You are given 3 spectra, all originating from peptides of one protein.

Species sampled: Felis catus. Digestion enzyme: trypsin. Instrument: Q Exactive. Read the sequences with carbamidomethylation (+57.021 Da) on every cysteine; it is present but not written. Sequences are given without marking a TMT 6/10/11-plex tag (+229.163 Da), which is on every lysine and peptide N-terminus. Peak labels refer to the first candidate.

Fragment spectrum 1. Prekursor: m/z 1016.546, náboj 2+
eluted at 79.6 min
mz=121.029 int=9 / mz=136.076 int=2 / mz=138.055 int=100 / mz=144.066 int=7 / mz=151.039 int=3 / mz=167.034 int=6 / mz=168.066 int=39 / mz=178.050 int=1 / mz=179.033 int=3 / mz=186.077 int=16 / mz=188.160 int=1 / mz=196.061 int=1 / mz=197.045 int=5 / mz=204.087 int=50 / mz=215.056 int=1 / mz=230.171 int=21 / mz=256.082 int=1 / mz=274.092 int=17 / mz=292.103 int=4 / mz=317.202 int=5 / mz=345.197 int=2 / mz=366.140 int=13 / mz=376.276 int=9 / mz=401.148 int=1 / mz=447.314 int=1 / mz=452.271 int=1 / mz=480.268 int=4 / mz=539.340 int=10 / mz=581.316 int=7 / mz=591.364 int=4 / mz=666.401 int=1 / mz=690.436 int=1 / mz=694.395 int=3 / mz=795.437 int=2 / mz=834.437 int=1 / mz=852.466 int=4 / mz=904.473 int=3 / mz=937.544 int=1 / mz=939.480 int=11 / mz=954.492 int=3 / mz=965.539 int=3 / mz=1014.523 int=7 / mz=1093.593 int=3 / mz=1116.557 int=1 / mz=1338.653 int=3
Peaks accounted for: {"376.276": "y1 +K", "539.340": "y2 +Y", "939.480": "y6", "317.202": "b1 +S", "480.268": "b2 +Y", "581.316": "b3 +T", "694.395": "b4 +I", "795.437": "b5 +T", "852.466": "b6 +G", "965.539": "b7 +L", "1093.593": "b8 +Q", "452.271": "a2", "666.401": "a4", "136.076": "imm Y", "230.171": "cleaved tag"}
Top hit: SYTITGLQPGMDYK (confident)

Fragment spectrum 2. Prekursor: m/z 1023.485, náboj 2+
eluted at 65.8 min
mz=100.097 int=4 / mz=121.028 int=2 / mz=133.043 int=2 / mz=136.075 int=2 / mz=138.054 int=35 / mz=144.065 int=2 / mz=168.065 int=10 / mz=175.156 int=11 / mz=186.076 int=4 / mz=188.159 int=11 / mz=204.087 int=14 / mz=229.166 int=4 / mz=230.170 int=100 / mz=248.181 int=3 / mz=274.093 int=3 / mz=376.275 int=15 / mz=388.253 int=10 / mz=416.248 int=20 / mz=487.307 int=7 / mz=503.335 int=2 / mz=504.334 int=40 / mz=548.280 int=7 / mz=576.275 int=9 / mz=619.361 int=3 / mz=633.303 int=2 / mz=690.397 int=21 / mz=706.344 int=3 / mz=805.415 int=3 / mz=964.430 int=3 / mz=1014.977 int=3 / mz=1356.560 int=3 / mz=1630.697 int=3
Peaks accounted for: {"376.275": "y1 +K", "504.334": "y2 +Q", "619.361": "y3 +D", "690.397": "y4 +A", "805.415": "y5 +D", "1630.697": "y12", "416.248": "b1 +W", "576.275": "b2 +C", "633.303": "b3 +G", "964.430": "b6 +TTE", "1356.560": "b9 +NYD", "487.307": "y2-NH3", "388.253": "a1", "548.280": "a2", "1014.977": "p-NH3^2+", "133.043": "imm C(cam)", "136.075": "imm Y", "230.170": "cleaved tag"}
Top hit: WCGTTENYDADQK (confident)

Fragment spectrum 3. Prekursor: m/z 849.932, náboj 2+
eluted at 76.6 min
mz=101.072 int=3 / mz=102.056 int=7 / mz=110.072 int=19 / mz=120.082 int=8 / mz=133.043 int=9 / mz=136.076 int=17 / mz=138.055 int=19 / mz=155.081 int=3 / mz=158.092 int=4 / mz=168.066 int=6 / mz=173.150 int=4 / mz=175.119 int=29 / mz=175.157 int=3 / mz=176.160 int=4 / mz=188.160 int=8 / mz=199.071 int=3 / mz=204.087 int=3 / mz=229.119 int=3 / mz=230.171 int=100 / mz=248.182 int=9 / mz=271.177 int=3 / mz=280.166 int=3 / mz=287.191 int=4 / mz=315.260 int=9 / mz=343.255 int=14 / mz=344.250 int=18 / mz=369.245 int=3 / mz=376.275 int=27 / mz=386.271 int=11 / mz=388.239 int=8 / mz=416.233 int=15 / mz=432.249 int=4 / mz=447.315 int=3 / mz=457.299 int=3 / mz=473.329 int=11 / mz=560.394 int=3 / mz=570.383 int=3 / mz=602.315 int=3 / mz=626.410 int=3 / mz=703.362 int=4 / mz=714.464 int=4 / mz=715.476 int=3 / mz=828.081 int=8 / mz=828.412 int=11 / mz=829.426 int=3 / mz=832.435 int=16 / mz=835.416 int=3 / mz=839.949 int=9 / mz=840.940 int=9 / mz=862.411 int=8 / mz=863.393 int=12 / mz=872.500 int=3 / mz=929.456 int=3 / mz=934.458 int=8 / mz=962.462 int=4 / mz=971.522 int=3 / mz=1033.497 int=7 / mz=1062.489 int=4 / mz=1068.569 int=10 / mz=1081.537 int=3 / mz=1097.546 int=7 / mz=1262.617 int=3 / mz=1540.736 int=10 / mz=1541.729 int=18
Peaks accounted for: {"175.119": "y1 +R", "1097.546": "y9", "287.191": "b1 +G", "416.233": "b2 +E", "602.315": "b3 +W", "703.362": "b4 +T", "863.393": "b5 +C", "962.462": "b6 +V", "1033.497": "b7 +A", "158.092": "y1-NH3", "271.177": "y2-NH3", "388.239": "a2", "101.072": "imm Q", "102.056": "imm E", "133.043": "imm C(cam)", "136.076": "imm Y", "230.171": "cleaved tag"}
Top hit: GEWTCVAYSQLR (confident)

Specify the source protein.
Fibronectin (FN1, A0ABI7ZUC0).